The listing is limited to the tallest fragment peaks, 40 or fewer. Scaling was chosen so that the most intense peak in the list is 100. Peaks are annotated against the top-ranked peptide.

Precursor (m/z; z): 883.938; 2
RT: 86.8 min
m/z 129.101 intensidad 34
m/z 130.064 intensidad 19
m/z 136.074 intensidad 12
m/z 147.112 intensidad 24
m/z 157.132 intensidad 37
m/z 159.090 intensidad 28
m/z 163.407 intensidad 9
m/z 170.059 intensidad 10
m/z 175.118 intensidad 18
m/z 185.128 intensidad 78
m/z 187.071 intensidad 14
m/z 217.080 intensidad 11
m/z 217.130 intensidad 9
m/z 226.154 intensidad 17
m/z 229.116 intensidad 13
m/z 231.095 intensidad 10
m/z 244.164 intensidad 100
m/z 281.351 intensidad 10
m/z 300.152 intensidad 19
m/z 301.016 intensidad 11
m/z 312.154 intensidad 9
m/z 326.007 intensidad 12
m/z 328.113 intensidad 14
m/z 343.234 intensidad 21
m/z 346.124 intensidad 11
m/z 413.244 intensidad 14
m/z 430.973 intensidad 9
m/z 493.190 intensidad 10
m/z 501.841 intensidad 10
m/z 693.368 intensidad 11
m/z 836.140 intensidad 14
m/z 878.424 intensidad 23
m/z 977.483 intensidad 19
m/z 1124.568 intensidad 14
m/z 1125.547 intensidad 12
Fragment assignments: 244.164 is y2; 185.128 is b2; 157.132 is a2; 129.101 is y1-H2O; 147.112 is y1; 878.424 is y8; 343.234 is y3; 977.483 is y9; 300.152 is ALD internal; 226.154 is y2-H2O; 413.244 is b4; 328.113 is DTE-H2O internal; 187.071 is GE internal; 1124.568 is y10; 229.116 is LD internal; 217.080 is DT internal; 346.124 is DTE internal; 231.095 is TE internal; 493.190 is DTEF internal
Peptide: LALDTEFVGEDSFVPK, 99%
Mods: none
Elemental formula: C81H123N17O27
Explained intensity: 70%
Cleavages seen: 8 of 15
Source protein: Ribonuclease D (rnd, A0A0K2GC38)
Location: 27-42
Protein's organism: Nitrospira moscoviensis
Measured neutral mass: 1765.861 Da

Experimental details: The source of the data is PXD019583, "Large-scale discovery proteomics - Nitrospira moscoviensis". The sample was obtained from Nitrospira moscoviensis. Experimental condition: run type: fraction series; strain: M-1; genome: NZ_CP011801.1; material: cells; medium: NOB mineral salts medium with nitrite; setting: membrane bioreactor, steady state; extract: soluble protein fraction, high pH reversed-phase fractionated; fraction: high pH fraction 8. The protease here was trypsin. Spectra from Q Exactive.